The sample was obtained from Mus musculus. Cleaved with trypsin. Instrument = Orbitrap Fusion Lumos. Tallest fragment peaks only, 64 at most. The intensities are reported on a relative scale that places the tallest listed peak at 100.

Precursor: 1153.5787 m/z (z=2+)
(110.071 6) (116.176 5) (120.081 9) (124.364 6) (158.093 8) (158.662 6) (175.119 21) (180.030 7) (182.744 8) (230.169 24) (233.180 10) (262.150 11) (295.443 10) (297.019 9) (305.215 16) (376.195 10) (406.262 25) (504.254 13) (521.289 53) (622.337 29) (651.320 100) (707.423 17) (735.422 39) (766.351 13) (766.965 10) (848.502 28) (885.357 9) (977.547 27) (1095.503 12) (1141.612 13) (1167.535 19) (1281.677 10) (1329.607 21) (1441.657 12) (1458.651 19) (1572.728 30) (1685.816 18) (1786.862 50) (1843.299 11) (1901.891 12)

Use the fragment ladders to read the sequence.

Precursor neutral mass is 2305.143 Da (m/z 1153.5787, charge state 2+).

Series: y; read from: C-terminus; start: water plus a proton (19.018):
y1 175.119: +156.101 = R
y2 262.150: +87.031 = S
y3 376.195: +114.045 = N
y4 504.254: +128.059 = Q
y5 651.320: +147.066 = F
y6 766.351: +115.031 = D
y ion 1095.503: +329.152 = a stretch of undetermined residues
y ion 1329.607: +234.104 = a gap, perhaps A + Y, or F + S, or H + P
y ion 1458.651: +129.044 = E
Last y -> MH+ (whole peptide): 847.50 = a stretch of undetermined residues

Stepping through the b ions from the N-terminus, beginning from a proton (1.007):
b1 406.262: +405.255 = T with the terminal +304.21
b2 521.289: +115.027 = D
b3 622.337: +101.048 = T
b4 735.422: +113.085 = L/I
b5 848.502: +113.080 = L/I
b6 977.547: +129.045 = E

These singly charged ions give only part of the sequence: (tmtpro)-TDTLLE<234.104><329.152>DFQNSR. I and L are not distinguished.

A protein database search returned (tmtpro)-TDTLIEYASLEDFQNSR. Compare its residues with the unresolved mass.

YA accounts for the 234.104 gap (calc. 234.100).
SLE accounts for the 329.152 gap (calc. 329.159).
The peptide's calculated mass is 2305.140 Da.

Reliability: 0.99
Assigned peaks: y5 = 651.320, b2 = 521.289, b4 = 735.422, b3 = 622.337, b5 = 848.502, b6 = 977.547, b1 = 406.262, y11 = 1329.607, y1 = 175.119, y12 = 1458.651, a4 = 707.423, cleaved tag = 305.215, y4 = 504.254, y6 = 766.351, y9 = 1095.503, y2 = 262.150, y3 = 376.195, immonium F = 120.081, y1-NH3 = 158.093